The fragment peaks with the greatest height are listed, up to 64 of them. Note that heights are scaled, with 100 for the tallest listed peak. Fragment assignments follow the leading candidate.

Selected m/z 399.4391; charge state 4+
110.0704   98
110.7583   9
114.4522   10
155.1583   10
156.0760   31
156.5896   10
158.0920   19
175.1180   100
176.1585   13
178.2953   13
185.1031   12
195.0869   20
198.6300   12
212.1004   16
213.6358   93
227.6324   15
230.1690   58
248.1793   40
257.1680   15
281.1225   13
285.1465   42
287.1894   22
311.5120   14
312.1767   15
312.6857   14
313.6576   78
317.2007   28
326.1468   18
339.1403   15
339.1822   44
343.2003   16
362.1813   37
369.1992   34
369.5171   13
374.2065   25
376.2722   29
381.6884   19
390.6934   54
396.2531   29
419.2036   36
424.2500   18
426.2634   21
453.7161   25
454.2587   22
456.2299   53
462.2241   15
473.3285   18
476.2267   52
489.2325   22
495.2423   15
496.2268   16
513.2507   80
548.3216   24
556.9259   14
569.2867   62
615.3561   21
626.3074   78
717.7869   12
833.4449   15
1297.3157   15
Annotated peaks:
| m/z | ion |
|---|---|
| 175.1180 | y1 +R |
| 312.1767 | y2 +H |
| 156.5896 | y2 2+ |
| 369.1992 | y3 +G |
| 185.1031 | y3 2+ |
| 456.2299 | y4 +S |
| 513.2507 | y5 +G |
| 317.2007 | b1 +[TMT6plex]-S |
| 454.2587 | b2 +H |
| 227.6324 | b2 2+ |
| 569.2867 | b3 +D |
| 285.1465 | b3 2+ |
| 626.3074 | b4 +G |
| 313.6576 | b4 2+ |
| 362.1813 | b5 2+ +P |
| 390.6934 | b6 2+ +G |
| 419.2036 | b7 2+ +G |
| 476.2267 | b8 2+ +N |
| 158.0920 | y1-NH3 |
| 495.2423 | y5-H2O |
| 496.2268 | y5-NH3 |
| 381.6884 | b6-H2O 2+ |
| 426.2634 | a2 |
| 195.0869 | int. GH |
| 212.1004 | int. GPG |
| 326.1468 | int. PGGN |
| 339.1403 | int. GSGH |
| 110.0704 | imm. H |
| 230.1690 | intact tag |
Likeliest peptide: [TMT6plex]-SHDGPGGNMGSGHR
ID confidence: 0.99
Modified residues: a TMT 6/10/11-plex tag on the N-terminus
Formula: C60[13C]4H100N23[15N]O22S
Monoisotopic mass: 1593.7269 Da
Share of listed intensity explained: 63%
Organism: Mus musculus
Measured neutral mass: 1593.727 Da
Order taken from the database: none

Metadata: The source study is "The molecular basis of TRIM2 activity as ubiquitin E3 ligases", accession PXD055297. The study covers Homo sapiens and Mus musculus. The sample: method: TMT isobaric labelling, high pH reversed-phase fractionation, nanoLC-MS/MS DDA; fraction: fraction 3. Protease used: trypsin. Frag. method: HCD.